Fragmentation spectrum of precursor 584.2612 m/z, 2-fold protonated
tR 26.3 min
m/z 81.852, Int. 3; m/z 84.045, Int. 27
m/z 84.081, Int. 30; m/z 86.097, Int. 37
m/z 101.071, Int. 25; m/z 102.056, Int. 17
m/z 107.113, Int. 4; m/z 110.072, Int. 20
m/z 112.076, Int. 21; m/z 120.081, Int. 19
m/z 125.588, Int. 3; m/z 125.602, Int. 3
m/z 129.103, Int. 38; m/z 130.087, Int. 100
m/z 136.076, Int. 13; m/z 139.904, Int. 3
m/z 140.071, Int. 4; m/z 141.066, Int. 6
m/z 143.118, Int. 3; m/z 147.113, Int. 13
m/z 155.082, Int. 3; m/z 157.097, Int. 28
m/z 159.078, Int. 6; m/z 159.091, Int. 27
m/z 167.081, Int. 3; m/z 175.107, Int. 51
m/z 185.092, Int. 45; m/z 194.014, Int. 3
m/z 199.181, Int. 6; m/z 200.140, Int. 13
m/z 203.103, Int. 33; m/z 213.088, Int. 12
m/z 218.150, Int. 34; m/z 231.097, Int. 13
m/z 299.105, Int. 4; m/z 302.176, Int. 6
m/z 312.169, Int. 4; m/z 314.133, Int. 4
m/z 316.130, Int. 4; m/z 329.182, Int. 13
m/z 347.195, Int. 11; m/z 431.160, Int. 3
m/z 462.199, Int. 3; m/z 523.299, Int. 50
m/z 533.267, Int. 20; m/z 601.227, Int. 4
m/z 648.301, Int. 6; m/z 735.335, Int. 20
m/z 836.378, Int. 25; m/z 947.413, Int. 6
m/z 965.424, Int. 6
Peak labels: y1 (147.113) | y2 (218.150) | y3 (347.195) | y4 (533.267) | y5 (648.301) | y6 (735.335) | y7 (836.378) | y8 (965.424) | b2 (203.103) | y1-H2O (129.103) | y1-NH3 (130.087) | y2-H2O (200.140) | y3-H2O (329.182) | y8-H2O (947.413) | b2-H2O (185.092) | b3-H2O (314.133) | a2 (175.107) | int TE-H2O (213.088) | int TE (231.097) | int WE (316.130) | int DWE (431.160) | imm E-H2O (84.045) | imm K-NH3 (84.081) | imm E (102.056) | imm W (159.091)
Match: TTETSDWEAK (prob. 99%)
Modifications: none; Chemical formula: C49H74N12O21; Mass error: -1.1 ppm; Explained intensity: 67%; Protein match: Low-temperature-induced 65 kDa protein (LTI65, Q04980); Protein positions: 152-161; Species: Arabidopsis thaliana; Neutral mass: 1166.508 Da; Order not fixed by the main ion series: none

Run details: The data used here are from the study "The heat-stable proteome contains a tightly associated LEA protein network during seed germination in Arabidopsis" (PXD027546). In terms of species, the sample is from Arabidopsis thaliana. Enzyme: trypsin. Acquisition: HCD on Q Exactive HF.